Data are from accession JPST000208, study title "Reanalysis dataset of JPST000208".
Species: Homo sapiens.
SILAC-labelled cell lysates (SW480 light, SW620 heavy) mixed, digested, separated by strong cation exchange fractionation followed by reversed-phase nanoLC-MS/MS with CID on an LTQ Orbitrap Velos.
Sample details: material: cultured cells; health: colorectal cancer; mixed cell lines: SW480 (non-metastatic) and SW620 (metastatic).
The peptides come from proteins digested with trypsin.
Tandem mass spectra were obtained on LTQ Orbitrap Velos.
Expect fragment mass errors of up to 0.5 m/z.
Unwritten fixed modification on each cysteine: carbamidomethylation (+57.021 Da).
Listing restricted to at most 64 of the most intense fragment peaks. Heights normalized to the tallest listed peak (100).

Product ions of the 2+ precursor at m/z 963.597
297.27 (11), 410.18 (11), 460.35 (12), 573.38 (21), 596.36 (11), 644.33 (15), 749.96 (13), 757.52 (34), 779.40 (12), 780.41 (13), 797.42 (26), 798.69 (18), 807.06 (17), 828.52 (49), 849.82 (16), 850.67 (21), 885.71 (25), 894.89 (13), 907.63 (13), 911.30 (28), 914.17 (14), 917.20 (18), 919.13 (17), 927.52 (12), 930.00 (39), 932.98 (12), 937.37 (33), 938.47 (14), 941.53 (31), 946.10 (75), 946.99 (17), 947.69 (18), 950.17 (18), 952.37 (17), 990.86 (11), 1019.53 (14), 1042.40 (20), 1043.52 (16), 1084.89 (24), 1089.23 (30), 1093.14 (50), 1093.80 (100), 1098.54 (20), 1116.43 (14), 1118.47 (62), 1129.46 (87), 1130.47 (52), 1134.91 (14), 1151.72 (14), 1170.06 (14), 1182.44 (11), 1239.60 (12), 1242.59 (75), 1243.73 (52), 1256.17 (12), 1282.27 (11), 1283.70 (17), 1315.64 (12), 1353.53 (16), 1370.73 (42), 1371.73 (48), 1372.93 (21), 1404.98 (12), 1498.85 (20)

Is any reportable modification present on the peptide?
None to report.

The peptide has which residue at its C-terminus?
That is arginine (R).

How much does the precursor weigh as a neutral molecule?
The neutral mass is 1925.179 Da, from (m/z − 1.00728) × 2.

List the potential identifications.
LNSIKKLSTIALALGVER
Estimated confidence: secure, 99%
Alternatives: none found

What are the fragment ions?
297.27 b3-18
410.18 b4-18
460.35 y4
573.38 y5
644.33 y6
749.96 y14^2+
757.52 y7
779.40 b7-18
780.41 b7-17
797.42 b7
828.52 y8
941.53 y9
1042.40 y10
1043.52 y10 M+1
1098.54 b10
1129.46 y11
1130.47 y11 M+1
1151.72 b11-18
1242.59 y12
1243.73 y12 M+1
1370.73 y13
1498.85 y14